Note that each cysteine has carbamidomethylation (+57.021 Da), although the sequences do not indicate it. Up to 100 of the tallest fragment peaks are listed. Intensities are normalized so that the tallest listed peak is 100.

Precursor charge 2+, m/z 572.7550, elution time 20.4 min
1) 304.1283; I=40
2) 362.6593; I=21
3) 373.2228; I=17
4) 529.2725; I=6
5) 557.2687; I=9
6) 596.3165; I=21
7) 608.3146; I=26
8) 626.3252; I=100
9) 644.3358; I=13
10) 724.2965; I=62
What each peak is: 373.22 y3 | 724.30 y6 | 362.66 y6++ | 529.27 y5-H3PO4 | 626.33 y6-H3PO4 | 304.13 b3-H2O
Likeliest peptide: GTYVPSS[+79.9663]PTR
Confidence: likely, 70%
Runners-up: GTYVPS[+79.9663]SPTR (unlikely, 20%)
These differ only in where the modification sits.
Precursor neutral mass: 1143.495 Da

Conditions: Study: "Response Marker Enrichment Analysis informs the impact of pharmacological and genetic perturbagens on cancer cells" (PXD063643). The material is from Homo sapiens. Conditions of this sample: strain: P31/FUJ; material: acute myeloid leukaemia cell line cells; health: acute myeloid leukaemia; treatment: cytarabine; dose: 2 µM; time: 2 h; extract: phosphopeptide enrichment (TiO2). The proteins underwent trypsin digestion. MS/MS acquired on Q Exactive.